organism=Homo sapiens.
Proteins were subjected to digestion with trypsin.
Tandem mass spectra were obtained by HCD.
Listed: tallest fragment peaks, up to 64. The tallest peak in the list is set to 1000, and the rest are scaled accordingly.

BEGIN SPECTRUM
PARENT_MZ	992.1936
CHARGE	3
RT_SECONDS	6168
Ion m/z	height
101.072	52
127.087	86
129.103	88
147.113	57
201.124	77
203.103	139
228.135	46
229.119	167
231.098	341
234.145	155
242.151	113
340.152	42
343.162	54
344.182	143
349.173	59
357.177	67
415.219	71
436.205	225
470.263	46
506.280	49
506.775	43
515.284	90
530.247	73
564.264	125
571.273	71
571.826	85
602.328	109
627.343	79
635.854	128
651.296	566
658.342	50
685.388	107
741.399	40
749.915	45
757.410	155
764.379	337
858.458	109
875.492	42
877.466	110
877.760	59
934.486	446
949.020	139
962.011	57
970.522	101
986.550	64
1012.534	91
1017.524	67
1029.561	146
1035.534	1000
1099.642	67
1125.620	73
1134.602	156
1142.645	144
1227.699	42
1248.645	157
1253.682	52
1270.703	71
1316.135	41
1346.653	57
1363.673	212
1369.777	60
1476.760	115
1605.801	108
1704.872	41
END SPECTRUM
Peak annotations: 147.113 y1 | 234.145 y2 | 349.173 y3 | 436.205 y4 | 564.264 y5 | 651.296 y6 | 764.379 y7 | 877.466 y8 | 934.486 y9 | 1035.534 y10 | 1134.602 y11 | 1248.645 y12 | 1363.673 y13 | 1476.760 y14 | 1605.801 y15 | 1704.872 y16 | 231.098 b2 | 344.182 b3 | 415.219 b4 | 530.247 b5 | 658.342 b6 | 757.410 b7 | 858.458 b8 | 1029.561 b9 | 515.284 b9++ | 1142.645 b10 | 571.826 b10++ | 1270.703 b11 | 635.854 b11++ | 1369.777 b12 | 685.388 b12++ | 749.915 b13++ | 970.522 b17++ | 129.103 y1-H2O | 1017.524 y10-H2O | 1346.653 y13-NH3 | 1012.534 b9-NH3 | 506.280 b9-H2O++ | 506.775 b9-NH3++ | 1125.620 b10-NH3 | 1253.682 b11-NH3 | 627.343 b11-NH3++ | 741.399 b13-NH3++ | 962.011 b17-NH3++ | 203.103 a2 | 201.124 internal VT | 228.135 internal QV | 229.119 internal VE | 242.151 internal LQ | 343.162 internal LDN | 357.177 internal QVE | 470.263 internal LQVE | 101.072 immonium Q
Top candidate: TELADKVTK(+43.01)LQVELDNVTGLLSQSDSK - 99%
Chemical formula: C126H216N34O48; Error: +2.8 ppm; Source protein: Myosin-9 (MYH9, P35579); Residues: 1269-1295; Species: Homo sapiens; Precursor neutral mass: 2973.559 Da